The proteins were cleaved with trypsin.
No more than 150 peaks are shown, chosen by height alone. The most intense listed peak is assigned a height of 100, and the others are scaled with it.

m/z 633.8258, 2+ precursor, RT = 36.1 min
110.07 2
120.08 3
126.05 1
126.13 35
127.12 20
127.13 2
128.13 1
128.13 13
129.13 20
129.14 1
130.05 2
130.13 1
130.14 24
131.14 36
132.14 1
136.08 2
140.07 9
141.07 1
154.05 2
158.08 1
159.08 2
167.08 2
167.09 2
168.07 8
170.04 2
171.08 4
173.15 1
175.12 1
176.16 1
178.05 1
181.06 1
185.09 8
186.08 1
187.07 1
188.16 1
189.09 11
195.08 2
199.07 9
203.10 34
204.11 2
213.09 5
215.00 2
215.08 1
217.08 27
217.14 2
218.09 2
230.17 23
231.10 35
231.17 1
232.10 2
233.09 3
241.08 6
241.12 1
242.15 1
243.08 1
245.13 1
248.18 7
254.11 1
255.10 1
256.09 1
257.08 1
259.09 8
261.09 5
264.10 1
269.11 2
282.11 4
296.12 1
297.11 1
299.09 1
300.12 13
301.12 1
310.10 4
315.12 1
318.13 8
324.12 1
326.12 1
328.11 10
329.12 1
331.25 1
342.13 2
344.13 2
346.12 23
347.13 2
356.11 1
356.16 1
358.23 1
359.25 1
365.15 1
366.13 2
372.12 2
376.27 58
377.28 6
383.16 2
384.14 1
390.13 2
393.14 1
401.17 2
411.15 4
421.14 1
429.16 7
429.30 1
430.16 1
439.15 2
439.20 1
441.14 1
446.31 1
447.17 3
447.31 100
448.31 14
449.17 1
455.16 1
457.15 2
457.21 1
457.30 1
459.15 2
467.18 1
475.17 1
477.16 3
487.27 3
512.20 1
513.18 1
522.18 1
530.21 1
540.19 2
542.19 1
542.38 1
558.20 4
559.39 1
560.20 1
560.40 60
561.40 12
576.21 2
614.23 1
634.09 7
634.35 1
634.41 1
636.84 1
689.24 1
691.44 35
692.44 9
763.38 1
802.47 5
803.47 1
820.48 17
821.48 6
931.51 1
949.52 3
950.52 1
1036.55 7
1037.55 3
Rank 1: TESEEMLAK[TMT6plex]
Confidence in the match: 99%
Theoretical neutral mass: 1265.6376 Da
Mass error: -0.4 ppm
Share of listed intensity explained: 83%
Observed mass: 1265.637 Da
Residues whose order the peaks leave open: T1-E2
Peak labels:
376.27 y1+
447.31 y2+
560.40 y3+
691.44 y4+
820.48 y5+
949.52 y6+
1036.55 y7+
231.10 b2+
318.13 b3+
447.17 b4+
576.21 b5+
359.25 y1-NH3+
429.30 y2-H2O+
542.38 y3-H2O+
802.47 y5-H2O+
931.51 y6-H2O+
213.09 b2-H2O+
300.12 b3-H2O+
429.16 b4-H2O+
558.20 b5-H2O+
689.24 b6-H2O+
203.10 a2+
189.09 internal ES-CO
199.07 internal ES-H2O
217.08 internal ES
217.14 internal ML-CO
233.09 internal EM-CO
241.08 internal EE-H2O
243.08 internal EM-H2O
245.13 internal ML
259.09 internal EE
261.09 internal EM
328.11 internal ESE-H2O
346.12 internal ESE
372.12 internal EEM-H2O
390.13 internal EEM
475.17 internal ESEE
477.16 internal SEEM
230.17 tag ion
126.13 tag reporter
127.12 tag reporter
127.13 tag reporter
128.13 tag reporter
128.13 tag reporter
129.13 tag reporter
129.14 tag reporter
130.13 tag reporter
130.14 tag reporter
131.14 tag reporter
132.14 tag reporter 13C
204.11 a2+ 13C
218.09 internal ES 13C
231.17 tag ion 13C
232.10 b2+ 13C
301.12 b3-H2O+ 13C
329.12 internal ESE-H2O 13C
347.13 internal ESE 13C
377.28 y1+ 13C
430.16 b4-H2O+ 13C
448.31 y2+ 13C
561.40 y3+ 13C
692.44 y4+ 13C
803.47 y5-H2O+ 13C
821.48 y5+ 13C
950.52 y6+ 13C
1037.55 y7+ 13C